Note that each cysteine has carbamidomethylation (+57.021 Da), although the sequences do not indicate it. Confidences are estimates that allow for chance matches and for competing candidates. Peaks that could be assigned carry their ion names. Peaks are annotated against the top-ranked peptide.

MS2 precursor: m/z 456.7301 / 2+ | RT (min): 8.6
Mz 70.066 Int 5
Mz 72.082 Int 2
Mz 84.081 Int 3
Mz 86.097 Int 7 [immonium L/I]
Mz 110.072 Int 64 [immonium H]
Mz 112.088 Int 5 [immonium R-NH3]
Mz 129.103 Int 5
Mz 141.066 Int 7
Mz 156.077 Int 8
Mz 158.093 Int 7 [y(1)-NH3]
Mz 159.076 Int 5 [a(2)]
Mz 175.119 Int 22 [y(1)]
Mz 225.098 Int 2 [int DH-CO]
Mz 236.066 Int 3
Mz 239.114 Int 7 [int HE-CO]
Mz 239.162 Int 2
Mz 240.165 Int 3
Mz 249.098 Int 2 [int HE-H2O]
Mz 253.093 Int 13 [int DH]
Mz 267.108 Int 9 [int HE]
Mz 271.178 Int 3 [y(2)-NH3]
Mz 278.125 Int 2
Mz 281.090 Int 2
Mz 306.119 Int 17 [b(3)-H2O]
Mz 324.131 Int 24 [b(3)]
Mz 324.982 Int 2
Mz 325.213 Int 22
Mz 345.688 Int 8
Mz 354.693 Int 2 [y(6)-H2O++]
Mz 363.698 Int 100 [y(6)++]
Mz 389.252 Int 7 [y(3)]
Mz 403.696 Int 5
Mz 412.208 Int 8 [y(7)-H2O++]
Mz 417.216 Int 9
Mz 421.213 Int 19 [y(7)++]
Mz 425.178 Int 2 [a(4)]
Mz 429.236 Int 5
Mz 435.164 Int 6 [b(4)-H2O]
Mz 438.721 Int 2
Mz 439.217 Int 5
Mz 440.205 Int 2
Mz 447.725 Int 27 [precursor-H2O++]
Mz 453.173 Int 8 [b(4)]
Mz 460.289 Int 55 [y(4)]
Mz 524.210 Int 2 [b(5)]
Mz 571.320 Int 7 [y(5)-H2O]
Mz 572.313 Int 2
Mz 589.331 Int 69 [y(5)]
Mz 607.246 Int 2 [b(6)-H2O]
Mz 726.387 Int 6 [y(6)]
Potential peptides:
#1 ADHEATLR [0.99]
Mods: none
Molecular formula: C37H61N13O14
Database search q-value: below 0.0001
Measured neutral mass: 911.446 Da

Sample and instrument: Taxonomy: Frankia alni ACN14a. Experimental condition: strain: ACN14a. Protease used: trypsin. Measurements were performed with Q Exactive as the instrument.